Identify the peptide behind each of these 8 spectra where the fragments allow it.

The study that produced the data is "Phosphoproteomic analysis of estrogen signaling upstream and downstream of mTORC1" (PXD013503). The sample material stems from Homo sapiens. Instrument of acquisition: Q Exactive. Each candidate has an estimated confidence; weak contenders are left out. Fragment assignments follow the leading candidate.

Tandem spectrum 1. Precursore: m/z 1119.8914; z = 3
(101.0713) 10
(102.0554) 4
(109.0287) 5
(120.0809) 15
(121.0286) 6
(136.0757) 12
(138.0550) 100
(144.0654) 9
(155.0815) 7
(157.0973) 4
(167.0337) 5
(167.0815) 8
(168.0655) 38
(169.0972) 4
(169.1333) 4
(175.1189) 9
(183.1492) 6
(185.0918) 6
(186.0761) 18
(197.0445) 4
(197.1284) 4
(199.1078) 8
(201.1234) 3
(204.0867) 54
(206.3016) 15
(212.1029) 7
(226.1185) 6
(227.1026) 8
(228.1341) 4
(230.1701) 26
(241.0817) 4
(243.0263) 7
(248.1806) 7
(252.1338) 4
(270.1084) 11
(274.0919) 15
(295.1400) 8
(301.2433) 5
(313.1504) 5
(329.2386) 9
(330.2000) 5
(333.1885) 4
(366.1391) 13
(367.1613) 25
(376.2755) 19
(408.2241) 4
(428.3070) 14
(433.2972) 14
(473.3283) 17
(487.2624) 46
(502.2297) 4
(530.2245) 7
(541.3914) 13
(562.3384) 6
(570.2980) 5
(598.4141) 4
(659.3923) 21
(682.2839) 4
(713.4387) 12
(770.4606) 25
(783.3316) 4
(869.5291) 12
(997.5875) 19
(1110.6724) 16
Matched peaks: no ion series assigned
Proposed peptide: unknown

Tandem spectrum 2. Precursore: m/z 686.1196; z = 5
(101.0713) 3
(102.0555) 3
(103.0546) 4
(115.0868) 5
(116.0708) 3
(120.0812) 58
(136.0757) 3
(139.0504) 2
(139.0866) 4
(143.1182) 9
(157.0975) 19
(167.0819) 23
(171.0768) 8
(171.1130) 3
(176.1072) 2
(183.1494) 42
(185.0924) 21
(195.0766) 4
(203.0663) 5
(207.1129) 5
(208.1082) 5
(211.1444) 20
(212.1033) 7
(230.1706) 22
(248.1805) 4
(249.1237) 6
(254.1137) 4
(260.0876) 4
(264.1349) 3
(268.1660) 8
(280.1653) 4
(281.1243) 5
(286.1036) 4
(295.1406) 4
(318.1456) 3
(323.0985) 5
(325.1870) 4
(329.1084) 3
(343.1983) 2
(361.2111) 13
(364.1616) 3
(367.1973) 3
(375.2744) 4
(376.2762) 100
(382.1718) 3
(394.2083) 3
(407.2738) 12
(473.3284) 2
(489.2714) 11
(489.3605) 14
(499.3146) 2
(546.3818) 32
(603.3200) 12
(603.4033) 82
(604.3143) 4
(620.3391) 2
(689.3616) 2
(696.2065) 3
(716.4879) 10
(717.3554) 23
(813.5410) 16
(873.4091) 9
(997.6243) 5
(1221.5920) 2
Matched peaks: no ion series assigned
Proposed peptide: no reliable match

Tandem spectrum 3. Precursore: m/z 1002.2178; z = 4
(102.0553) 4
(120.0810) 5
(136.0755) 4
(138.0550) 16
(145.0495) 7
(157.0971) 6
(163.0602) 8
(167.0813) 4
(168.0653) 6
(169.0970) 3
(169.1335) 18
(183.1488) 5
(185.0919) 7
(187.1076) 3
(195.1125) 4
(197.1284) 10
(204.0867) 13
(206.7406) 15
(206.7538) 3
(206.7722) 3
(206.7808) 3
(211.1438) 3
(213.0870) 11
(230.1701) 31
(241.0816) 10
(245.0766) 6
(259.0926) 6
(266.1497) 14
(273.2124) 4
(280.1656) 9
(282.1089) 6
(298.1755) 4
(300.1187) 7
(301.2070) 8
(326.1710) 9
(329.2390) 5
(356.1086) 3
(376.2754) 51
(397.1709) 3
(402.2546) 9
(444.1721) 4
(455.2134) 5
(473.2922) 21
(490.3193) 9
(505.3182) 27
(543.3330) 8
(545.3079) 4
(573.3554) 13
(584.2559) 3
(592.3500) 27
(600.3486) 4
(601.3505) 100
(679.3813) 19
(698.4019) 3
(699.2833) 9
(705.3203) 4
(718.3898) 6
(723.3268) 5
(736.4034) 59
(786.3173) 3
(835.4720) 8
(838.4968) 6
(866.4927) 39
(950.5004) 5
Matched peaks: no ion series assigned
Proposed peptide: no reliable match

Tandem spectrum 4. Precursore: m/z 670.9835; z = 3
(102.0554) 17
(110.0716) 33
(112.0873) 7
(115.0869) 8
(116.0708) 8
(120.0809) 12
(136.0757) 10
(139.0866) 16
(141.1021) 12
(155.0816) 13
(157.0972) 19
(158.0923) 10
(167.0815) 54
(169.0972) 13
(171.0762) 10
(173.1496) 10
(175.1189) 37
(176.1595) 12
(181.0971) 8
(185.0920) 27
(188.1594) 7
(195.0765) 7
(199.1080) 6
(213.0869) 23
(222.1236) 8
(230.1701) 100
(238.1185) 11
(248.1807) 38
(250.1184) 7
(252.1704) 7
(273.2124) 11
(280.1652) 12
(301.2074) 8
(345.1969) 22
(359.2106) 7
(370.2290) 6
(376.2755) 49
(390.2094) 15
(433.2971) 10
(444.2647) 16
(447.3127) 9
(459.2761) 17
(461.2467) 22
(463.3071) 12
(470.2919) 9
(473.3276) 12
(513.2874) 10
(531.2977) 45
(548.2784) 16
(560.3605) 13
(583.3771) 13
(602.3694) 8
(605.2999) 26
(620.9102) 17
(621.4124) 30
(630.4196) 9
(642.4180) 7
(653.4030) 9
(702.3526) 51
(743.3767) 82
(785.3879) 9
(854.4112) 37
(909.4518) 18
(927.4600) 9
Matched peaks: no ion series assigned
Proposed peptide: unknown

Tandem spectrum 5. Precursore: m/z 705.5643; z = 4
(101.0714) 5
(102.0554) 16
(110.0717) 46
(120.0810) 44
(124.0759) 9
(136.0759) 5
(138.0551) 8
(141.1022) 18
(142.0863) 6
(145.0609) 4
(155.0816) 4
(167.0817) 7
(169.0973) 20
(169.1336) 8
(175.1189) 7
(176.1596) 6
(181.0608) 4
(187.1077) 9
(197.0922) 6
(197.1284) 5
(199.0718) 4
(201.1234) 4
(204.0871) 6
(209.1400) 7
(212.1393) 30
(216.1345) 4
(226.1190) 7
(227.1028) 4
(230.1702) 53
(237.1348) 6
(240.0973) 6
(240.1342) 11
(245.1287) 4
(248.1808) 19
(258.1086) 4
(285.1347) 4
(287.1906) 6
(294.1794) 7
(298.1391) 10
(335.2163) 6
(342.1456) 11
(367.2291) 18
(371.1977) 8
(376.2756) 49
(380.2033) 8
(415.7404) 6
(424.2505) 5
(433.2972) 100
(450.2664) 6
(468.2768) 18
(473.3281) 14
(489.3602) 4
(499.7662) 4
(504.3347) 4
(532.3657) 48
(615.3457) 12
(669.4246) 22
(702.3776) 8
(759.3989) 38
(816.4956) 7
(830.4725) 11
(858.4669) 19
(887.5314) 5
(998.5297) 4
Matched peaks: no ion series assigned
Proposed peptide: unknown

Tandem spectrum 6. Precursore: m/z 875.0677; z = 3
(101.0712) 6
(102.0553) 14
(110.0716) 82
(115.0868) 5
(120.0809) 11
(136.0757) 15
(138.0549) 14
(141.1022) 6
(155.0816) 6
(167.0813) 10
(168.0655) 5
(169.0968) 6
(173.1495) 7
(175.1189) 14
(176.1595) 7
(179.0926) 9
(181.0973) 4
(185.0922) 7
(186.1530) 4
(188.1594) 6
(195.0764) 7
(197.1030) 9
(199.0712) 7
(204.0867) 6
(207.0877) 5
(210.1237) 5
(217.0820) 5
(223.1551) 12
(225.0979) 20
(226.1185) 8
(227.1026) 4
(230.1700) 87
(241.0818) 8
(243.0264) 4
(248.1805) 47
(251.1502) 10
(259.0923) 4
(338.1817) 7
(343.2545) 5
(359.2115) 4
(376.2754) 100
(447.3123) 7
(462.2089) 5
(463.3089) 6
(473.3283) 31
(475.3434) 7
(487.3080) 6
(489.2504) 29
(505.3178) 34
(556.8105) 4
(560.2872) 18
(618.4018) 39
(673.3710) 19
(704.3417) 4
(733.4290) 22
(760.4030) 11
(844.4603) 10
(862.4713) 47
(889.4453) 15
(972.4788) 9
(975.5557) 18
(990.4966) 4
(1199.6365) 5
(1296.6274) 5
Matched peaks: no ion series assigned
Proposed peptide: none found

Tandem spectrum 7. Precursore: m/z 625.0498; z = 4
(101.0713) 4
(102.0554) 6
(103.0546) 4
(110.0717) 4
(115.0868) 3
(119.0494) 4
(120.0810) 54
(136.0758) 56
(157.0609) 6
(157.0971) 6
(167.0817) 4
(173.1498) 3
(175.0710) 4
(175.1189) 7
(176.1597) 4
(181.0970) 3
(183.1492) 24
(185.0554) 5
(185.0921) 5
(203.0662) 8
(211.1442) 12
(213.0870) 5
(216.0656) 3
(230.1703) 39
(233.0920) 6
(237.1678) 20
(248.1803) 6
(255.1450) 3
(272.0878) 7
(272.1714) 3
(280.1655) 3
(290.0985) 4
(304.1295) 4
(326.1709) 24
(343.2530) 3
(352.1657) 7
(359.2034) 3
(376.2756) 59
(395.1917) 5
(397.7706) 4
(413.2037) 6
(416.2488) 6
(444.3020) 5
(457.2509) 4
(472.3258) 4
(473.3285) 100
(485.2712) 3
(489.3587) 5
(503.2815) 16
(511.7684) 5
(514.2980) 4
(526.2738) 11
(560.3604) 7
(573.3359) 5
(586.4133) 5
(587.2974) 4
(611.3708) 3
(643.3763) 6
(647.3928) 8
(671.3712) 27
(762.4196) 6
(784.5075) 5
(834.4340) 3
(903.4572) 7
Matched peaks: no ion series assigned
Proposed peptide: no confident match

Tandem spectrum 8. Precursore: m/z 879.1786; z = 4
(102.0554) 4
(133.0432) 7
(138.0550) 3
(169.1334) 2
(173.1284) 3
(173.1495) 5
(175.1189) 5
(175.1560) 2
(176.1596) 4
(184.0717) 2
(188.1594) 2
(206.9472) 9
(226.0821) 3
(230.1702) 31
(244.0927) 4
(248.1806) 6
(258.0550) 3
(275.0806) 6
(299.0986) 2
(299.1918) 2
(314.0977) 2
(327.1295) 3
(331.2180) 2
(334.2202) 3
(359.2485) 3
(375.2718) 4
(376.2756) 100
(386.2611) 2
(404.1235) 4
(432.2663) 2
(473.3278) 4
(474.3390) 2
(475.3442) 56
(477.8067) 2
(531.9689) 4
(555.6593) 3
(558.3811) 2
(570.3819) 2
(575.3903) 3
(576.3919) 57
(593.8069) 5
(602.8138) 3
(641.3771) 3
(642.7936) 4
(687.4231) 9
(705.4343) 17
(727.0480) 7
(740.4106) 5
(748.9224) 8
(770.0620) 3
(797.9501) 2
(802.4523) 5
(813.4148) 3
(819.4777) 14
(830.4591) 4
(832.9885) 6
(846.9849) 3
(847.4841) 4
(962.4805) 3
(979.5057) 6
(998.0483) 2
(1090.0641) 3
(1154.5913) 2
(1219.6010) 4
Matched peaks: y1 = 376.28, y2 = 475.34, y3 = 576.39, y4 = 705.43, y5 = 819.48, y6 = 979.51, b1 = 331.22, b2 = 432.27, b6^2 = 477.81, b9^2 = 641.38, b11^2 = 748.92, b12^3 = 531.97, b13^2 = 846.98, b16^2 = 998.05, y1-NH3 = 359.25, y3-H2O = 558.38, y4-H2O = 687.42, y5-NH3 = 802.45, y6-NH3 = 962.48, b11-NH3^2 = 740.41, b18-H3PO4^2 = 1090.06, b19-H3PO4^2 = 1154.59, int(NE-H2O) = 226.08, int(NE) = 244.09, int(C[Carbamidomethyl]N) = 275.08, int(EC[Carbamidomethyl]N) = 404.12, E immonium = 102.06, C(cam) immonium = 133.04, tag ion = 230.17, b13^2 M+1 = 847.48
Proposed peptide: [TMT6plex]-TTPLRRPTETNPVTSNS[Phospho]DEEC[Carbamidomethyl]NETVK[TMT6plex]
Certainty: 0.65
Alternative assignments: [TMT6plex]-TTPLRRPTETNPVTS[Phospho]NSDEEC[Carbamidomethyl]NETVK[TMT6plex] - 0.25; [TMT6plex]-TTPLRRPTETNPVT[Phospho]SNSDEEC[Carbamidomethyl]NETVK[TMT6plex] - 0.10
The doubt is over which residue is modified.